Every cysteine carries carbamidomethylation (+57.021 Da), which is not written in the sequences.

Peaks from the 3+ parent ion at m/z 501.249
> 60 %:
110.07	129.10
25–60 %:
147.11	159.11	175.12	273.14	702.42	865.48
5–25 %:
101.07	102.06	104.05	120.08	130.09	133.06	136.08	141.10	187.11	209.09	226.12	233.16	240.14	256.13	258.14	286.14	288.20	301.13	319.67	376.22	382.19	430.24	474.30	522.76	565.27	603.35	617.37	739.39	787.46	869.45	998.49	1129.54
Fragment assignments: 101.07 (immonium Q); 102.06 (immonium E); 104.05 (immonium M); 110.07 (immonium H); 129.10 (y(1)-H2O); 130.09 (y(1)-NH3); 147.11 (y(1)); 159.11 (a(2)); 187.11 (b(2)); 256.13 (b(3)-H2O); 258.14 (y(2)-NH3); 376.22 (y(3)); 565.27 (y(9)(2+)); 617.37 (y(5)); 869.45 (y(7)); 998.49 (y(8)); 1129.54 (y(9))
Proposed peptide: VSSVMEDHLQTQK [0.99]
Calculated monoisotopic mass: 1500.7242 Da
Bond coverage: 7 of 12
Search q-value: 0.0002
Protein match: Glutathione transferase (gst-1, Q7S5R3)
Observed mass: 1500.725 Da
Order taken from the database: V1-S2, S3-V4, D7-H8, L9-Q10, T11-Q12

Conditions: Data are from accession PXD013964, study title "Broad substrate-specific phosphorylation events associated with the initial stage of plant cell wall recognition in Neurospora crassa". The sample was prepared from Neurospora crassa. Sample details: strain: FGSC 2489; genotype: wild type; medium: Vogel's salts, pre-grown on 2% sucrose; treatment: D-galacturonic acid + L-rhamnose; dose: 1 mM each; time: 2 minute. The proteins were cleaved with trypsin. Note that the instrument was Q Exactive.